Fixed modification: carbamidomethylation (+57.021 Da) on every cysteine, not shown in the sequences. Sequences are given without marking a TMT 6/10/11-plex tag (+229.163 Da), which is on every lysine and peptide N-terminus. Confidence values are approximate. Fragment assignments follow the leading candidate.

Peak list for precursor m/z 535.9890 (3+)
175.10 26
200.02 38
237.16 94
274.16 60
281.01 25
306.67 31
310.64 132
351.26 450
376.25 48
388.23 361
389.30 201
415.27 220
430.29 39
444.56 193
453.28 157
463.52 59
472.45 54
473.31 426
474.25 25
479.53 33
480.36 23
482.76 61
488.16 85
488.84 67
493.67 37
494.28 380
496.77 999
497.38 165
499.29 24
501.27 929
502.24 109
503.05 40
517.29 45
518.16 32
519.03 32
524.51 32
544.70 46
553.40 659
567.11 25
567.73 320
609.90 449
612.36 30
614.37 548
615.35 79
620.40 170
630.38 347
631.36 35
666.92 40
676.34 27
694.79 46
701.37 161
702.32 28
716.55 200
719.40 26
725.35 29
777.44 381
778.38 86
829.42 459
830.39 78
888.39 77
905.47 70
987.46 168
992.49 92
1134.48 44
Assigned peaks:
y1: 175.10
y2: 274.16
y3: 388.23
y4: 501.27
y5: 614.37
y6: 777.44
y7: 905.47
y7^2: 453.28
y8^2: 488.84
b2: 430.29
b3: 517.29
b4: 630.38
b5: 701.37
b5^2: 351.26
b6: 829.42
b6^2: 415.27
b7: 992.49
b7^2: 496.77
b8^2: 553.40
b9^2: 609.90
b10^2: 666.92
b11^2: 716.55
b3-H2O: 499.29
b4-H2O: 612.36
y4 13C: 502.24
y5 13C: 615.35
b4 13C: 631.36
b5 13C: 702.32
y6 13C: 778.38
b6 13C: 830.39
ID: SISLAQYLINVR [0.99]
Mods: only the fixed ones | Chemical formula: C70[13C]4H125N18[15N]O20 | Monoisotopic mass: 1604.9453 Da | Matched intensity: 69% | Backbone bonds with an ion: 10 of 11 | Protein: Poly(rC)-binding protein 2 (PCBP2, Q15366) | Observed mass: 1604.945 Da | Residues whose order the peaks leave open: S1-I2

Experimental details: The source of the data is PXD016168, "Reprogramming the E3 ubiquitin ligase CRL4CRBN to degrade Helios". The biological source of the sample is Homo sapiens. The sample: run type: fraction series; strain: Jurkat; material: cells; health: T-cell acute lymphoblastic leukemia cell line; time: 4 hours; tmt channels: vehicle (DMSO) x3, ALV1 1 µM, ALV2 1 µM; fraction: 6. Enzymatic digestion was performed using trypsin. The instrument in this experiment was Orbitrap Fusion Lumos; ions were fragmented by CID. Low-resolution MS/MS; allow 0.5 m/z on fragment masses.